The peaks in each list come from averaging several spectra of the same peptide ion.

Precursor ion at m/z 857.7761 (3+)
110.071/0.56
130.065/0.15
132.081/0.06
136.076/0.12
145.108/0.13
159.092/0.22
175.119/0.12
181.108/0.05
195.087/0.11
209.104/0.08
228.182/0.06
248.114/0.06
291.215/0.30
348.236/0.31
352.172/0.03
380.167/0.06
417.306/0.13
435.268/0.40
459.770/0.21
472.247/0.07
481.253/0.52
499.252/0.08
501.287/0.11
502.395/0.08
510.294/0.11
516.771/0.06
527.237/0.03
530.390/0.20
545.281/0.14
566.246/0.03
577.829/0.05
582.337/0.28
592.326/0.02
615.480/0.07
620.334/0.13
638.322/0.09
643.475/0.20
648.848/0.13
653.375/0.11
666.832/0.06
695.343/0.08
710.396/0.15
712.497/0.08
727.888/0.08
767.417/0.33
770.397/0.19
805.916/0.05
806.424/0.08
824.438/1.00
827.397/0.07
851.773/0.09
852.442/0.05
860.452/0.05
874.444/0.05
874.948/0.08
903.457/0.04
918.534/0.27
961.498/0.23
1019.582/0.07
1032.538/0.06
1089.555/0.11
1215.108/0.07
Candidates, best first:
1) [+144.1021]-K[+144.1021]IIC[+57.0215]DTYGGWGAHGGGAFSGK[+144.1021]: 99%
Modified residues: an iTRAQ 4-plex tag on the N-terminus, an iTRAQ 4-plex tag on K1, carbamidomethylation on C4 and an iTRAQ 4-plex tag on K21; Monoisotopic mass: 2570.3065 Da; Backbone bonds with an ion: 19 of 20
Identified fragments:
mz,ion
110.071,immonium H
136.076,immonium Y
145.108,cleaved tag
159.092,immonium W
181.108,internal AH-CO
195.087,internal HG
209.104,internal AH
291.215,y1
348.236,y2
417.306,b1
435.268,y3
459.770,b5 2+
472.247,y9-H2O 2+
481.253,y9 2+
501.287,b6-H2O 2+
502.395,a2
510.294,b6 2+
516.771,y10 2+
530.390,b2
545.281,y11 2+
582.337,y4
615.480,a3
620.334,b8 2+
638.322,y12 2+
643.475,b3
648.848,b9 2+
653.375,y5
666.832,y13 2+
695.343,y14 2+
710.396,y6
767.417,y7
770.397,b11 2+
805.916,b12 2+
806.424,y8-H2O
824.438,y8
827.397,y16 2+
851.773,p-H2O 3+
874.444,b13 2+
874.948,b13 2+ isotope
918.534,b5
961.498,y9
1019.582,b6
1032.538,y10
1089.555,y11

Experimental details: Sample from Plasmodium falciparum. Fragmentation method: HCD.